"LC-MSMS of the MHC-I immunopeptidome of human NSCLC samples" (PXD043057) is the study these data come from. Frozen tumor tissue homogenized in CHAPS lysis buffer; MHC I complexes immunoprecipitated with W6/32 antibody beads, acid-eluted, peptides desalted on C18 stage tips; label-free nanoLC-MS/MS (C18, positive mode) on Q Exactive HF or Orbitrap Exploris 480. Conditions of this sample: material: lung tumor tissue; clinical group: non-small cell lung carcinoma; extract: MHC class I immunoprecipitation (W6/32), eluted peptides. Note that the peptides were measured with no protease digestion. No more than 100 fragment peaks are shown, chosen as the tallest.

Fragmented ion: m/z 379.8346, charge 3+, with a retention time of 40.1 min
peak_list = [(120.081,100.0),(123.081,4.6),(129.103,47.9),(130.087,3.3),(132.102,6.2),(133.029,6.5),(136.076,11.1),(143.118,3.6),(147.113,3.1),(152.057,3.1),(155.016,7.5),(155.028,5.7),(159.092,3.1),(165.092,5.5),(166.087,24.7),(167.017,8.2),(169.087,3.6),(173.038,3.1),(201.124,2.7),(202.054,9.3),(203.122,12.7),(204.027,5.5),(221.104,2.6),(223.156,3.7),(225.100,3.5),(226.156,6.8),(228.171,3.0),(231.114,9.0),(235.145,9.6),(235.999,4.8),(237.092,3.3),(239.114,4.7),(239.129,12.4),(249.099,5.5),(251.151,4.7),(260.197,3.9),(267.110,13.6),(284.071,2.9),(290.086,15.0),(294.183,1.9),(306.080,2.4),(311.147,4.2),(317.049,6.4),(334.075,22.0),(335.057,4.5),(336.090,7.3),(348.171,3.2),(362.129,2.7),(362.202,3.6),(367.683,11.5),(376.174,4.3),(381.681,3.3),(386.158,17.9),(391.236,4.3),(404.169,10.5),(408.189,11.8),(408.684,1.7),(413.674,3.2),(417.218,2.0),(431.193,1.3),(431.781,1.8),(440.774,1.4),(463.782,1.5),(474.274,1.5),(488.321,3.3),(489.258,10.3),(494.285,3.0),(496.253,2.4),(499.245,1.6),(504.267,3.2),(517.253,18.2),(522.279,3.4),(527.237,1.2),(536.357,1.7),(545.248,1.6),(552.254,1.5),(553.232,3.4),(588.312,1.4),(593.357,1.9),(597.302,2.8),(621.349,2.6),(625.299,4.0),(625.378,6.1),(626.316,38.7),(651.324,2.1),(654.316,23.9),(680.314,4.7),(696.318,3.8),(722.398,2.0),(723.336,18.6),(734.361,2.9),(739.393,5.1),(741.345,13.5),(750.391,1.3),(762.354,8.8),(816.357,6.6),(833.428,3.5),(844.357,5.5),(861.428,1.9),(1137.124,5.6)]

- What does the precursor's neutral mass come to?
  The expression (m/z − 1.00728) × 3 evaluates to 1136.482 Da.

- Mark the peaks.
  y1 +F 166.087
b2 +HE 267.110
b3 +H 404.169
b4 +I 517.253
b5 +H 654.316
b6 +S 741.345
b7 +C 844.357
b2-H2O 249.099
b3-H2O 386.158
b4-H2O 499.245
b6-H2O 723.336
b7-H2O^2 413.674
a2 239.114
a3 376.174
a4 489.258
a5 626.316
a7 816.357
immonium F 120.081

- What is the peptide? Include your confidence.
  HEHIHSCQF (prob. 0.99)